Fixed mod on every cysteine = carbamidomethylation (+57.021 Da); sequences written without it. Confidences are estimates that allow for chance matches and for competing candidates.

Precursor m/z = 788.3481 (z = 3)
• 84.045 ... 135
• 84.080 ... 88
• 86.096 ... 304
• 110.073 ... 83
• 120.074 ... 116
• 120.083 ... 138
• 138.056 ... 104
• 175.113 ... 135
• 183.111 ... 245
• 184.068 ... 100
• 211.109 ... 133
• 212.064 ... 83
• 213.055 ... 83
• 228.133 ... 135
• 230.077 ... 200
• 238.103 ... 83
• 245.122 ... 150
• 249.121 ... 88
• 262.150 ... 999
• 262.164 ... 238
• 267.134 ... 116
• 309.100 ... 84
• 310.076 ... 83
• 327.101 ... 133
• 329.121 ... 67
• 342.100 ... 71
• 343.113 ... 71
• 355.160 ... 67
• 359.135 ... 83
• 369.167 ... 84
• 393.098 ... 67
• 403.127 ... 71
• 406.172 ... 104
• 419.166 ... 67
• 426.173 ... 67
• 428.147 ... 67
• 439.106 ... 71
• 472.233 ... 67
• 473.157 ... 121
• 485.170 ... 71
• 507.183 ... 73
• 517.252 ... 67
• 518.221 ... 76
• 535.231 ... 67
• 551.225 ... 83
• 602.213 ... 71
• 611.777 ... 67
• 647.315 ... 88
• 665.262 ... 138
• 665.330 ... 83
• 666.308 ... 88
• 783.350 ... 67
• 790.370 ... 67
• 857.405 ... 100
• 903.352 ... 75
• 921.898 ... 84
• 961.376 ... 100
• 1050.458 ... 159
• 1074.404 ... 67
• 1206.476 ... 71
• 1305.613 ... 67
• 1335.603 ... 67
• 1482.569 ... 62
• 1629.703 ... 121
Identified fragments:
imm E-H2O	84.045
imm L/I	86.096
imm F	120.083
y1	175.113
b2-NH3	211.109
b2	228.133
y2-NH3	245.122
y2	262.150
internal-NNDE	473.157
y5	551.225
y11++	611.777
y6	665.262
b13-NH3++	783.350
y9	1050.458
y12	1335.603
y13	1482.569
y14	1629.703
Rank 1: INNDEFFM(ox)IGDNRDNSSDSR isolated at M+1
Confidence in the match: 45%
Other candidates: INDDEFFM(ox)IGDNRDNSSDSR (prob. 40%)
Observed mass: 2362.022 Da (M+1 peak)

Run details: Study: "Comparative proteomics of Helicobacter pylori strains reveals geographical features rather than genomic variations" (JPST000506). Conditions of this sample: organism: Helicobacter pylori. The protease here was trypsin.